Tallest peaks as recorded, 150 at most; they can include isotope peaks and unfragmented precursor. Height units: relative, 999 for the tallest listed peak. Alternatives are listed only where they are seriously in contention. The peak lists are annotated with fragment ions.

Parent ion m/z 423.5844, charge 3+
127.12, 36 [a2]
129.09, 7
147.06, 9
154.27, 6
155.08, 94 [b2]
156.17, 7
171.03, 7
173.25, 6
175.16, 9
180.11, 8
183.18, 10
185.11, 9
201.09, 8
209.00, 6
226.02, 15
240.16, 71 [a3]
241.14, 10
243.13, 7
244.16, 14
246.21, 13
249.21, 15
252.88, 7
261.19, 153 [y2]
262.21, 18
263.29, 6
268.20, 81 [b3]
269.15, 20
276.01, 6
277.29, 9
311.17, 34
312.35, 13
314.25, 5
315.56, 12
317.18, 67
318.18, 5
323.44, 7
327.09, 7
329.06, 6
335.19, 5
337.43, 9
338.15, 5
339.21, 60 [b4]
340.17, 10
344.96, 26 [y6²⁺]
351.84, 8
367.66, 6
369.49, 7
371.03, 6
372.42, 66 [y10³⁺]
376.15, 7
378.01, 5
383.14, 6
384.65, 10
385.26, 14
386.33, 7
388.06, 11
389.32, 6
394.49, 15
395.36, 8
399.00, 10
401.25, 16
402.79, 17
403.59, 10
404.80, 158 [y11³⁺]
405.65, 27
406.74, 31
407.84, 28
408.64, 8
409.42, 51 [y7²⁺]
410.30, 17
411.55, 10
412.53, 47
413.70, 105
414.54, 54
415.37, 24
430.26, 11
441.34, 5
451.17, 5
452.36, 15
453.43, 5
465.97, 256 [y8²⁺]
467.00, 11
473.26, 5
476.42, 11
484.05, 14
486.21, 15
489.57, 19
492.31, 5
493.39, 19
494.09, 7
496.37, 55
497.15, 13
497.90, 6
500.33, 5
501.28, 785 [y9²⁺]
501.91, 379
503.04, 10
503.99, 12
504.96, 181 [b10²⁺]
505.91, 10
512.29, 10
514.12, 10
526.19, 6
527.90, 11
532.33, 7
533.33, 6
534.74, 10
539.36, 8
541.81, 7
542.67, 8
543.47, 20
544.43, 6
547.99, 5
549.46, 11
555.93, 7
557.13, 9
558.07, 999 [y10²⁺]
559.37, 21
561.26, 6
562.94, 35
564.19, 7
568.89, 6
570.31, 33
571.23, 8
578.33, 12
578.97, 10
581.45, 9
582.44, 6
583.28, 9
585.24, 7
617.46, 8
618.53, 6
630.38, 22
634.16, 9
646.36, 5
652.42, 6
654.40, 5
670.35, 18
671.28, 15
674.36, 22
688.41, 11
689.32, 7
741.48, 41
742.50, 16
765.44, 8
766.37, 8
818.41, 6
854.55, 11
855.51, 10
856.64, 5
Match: GPIAIEAIKDNK (prob. 0.99)
PTMs: none; Molecular formula: C56H97N15O18; Precursor mass error: +14.0 ppm; Neutral mass: 1267.731 Da; Stretches of unproven order: A7-D10, N11-K12

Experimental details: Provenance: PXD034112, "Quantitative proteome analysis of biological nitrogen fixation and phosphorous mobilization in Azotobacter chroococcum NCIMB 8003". Experimental condition: organism: Azotobacter chroococcum; strain: NCIMB 8003; material: cells. The proteins were cleaved with trypsin. Recorded with CID fragmentation (instrument: Orbitrap Fusion). Expect fragment mass errors of up to 0.5 m/z.